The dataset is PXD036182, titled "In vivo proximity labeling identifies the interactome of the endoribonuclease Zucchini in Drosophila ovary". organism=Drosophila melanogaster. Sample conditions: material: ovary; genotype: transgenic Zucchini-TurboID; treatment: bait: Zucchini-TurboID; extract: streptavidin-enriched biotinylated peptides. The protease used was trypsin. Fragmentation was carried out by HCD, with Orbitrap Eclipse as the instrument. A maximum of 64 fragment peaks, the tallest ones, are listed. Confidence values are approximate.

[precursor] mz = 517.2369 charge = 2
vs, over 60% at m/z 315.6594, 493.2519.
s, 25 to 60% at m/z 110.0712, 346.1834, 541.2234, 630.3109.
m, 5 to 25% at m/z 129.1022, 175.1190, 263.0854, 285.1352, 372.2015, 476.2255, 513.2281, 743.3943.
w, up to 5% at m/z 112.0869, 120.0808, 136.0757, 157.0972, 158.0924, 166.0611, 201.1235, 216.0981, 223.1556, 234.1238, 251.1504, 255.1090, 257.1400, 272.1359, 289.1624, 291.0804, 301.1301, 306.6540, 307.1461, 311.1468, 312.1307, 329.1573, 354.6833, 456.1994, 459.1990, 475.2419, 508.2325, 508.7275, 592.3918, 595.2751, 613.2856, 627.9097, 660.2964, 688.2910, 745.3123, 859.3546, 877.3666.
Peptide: C(pyrocam)FLHFGNR
Match confidence: 0.75
Neutral mass: 1032.459 Da
Peak annotations:
110.0712 → immonium H
112.0869 → immonium R-17
120.0808 → immonium F
158.0924 → y1-17
175.1190 → y1
223.1556 → internal-LH-28
251.1504 → internal-LH
257.1400 → internal-HF-28
263.0854 → a2
272.1359 → y2-17
285.1352 → internal-HF
289.1624 → y2
291.0804 → b2
307.1461 → y5-17^2
315.6594 → y5^2
329.1573 → y3-17
346.1834 → y3
372.2015 → y6^2
456.1994 → internal-HFGN
475.2419 → y4-18
476.2255 → y4-17
493.2519 → y4
508.2325 → precursor-18^2
508.7275 → precursor-17^2
513.2281 → a4
541.2234 → b4
613.2856 → y5-17
630.3109 → y5
660.2964 → a5
688.2910 → b5
743.3943 → y6
745.3123 → b6
859.3546 → b7